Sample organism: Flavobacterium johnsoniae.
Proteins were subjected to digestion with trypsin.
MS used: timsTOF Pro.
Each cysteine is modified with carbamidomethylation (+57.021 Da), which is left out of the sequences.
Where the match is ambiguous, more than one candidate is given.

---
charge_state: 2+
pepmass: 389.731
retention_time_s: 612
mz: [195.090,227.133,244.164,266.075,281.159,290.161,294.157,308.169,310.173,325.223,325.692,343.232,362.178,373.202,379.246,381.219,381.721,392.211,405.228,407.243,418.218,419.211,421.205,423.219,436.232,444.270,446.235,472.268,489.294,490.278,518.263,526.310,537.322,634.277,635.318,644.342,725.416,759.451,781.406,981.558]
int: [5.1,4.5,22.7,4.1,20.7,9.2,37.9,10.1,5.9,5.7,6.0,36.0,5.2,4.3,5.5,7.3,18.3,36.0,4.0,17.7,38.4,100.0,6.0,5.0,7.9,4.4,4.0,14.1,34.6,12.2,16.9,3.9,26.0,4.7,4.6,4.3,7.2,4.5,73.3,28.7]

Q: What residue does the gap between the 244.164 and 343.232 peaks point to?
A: The gap is 99.068, which matches valine (V), residue mass 99.068.

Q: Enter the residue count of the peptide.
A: Its length is 7 residues.

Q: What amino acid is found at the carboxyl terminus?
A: Lysine, symbol K.

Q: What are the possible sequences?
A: QIGHVPK
Reliability: 95%

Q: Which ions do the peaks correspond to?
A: 244.16 y2 | 281.16 b3-H2O | 294.16 GHV internal | 308.17 b6-NH3 2+ | 325.22 y3-H2O | 343.23 y3 | 381.22 precursor-NH3 2+ | 407.24 IGHV internal | 418.22 b4-H2O | 419.21 b4-NH3 | 436.23 b4 | 518.26 b5-NH3 | 537.32 y5

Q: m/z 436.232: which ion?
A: Ion: b4. m/z: 436.232. Corresponds to the first 4 residues (QIGH), charge 1+.

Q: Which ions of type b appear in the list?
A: b4.

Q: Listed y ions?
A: y2, y3 and y5.

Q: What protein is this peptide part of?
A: Chromosome segregation protein (BKM63_13900, A0A1J7CPM5), residues 473 to 479 (not unique: other genes encoding it, 1).